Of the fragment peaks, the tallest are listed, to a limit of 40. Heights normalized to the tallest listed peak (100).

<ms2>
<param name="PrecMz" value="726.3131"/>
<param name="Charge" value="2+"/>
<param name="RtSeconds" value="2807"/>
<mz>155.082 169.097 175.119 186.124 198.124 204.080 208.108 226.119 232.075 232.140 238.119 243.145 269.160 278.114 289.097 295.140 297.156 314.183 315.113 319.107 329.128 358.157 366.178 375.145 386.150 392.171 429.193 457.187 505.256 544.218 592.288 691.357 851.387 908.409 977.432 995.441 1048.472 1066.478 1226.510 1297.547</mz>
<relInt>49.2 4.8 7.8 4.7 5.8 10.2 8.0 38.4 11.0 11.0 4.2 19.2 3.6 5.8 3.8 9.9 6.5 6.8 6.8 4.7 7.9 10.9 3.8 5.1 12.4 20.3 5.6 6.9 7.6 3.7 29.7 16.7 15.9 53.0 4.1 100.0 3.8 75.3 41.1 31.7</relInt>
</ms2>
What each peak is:
y1+: 175.119
y2+: 232.140
y3+: 392.171
y4+: 505.256
y5+: 592.288
y6+: 691.357
y7+: 851.387
y8+: 908.409
y9+: 995.441
y10+: 1066.478
y11+: 1226.510
y12+: 1297.547
b2+: 155.082
b3+: 226.119
b4+: 386.150
b5+: 457.187
b6+: 544.218
y3-NH3+: 375.145
y9-H2O+: 977.432
y10-H2O+: 1048.472
b3-H2O+: 208.108
a3+: 198.124
a4+: 358.157
a5+: 429.193
PA internal: 169.097
AC[Carbamidomethyl]-CO internal: 204.080
AC[Carbamidomethyl] internal: 232.075
C[Carbamidomethyl]AS internal: 319.107
PAC[Carbamidomethyl] internal: 329.128
Candidates:
1. GPAC[Carbamidomethyl]ASGC[Carbamidomethyl]VSIC[Carbamidomethyl]GR - 99%
Mods: carbamidomethylation on C4, carbamidomethylation on C8 and carbamidomethylation on C12; Molecular formula: C55H94N20O20S3; Calculated monoisotopic mass: 1450.6115 Da; Intensity explained: 89%; Stretches of unproven order: G1-P2

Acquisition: The sample was obtained from Bombyx mori. Conditions of this sample: material: whole animal; time: egg, freshly laid (white); stage: egg. Digested with trypsin. Measured on Orbitrap Exploris 480 (HCD).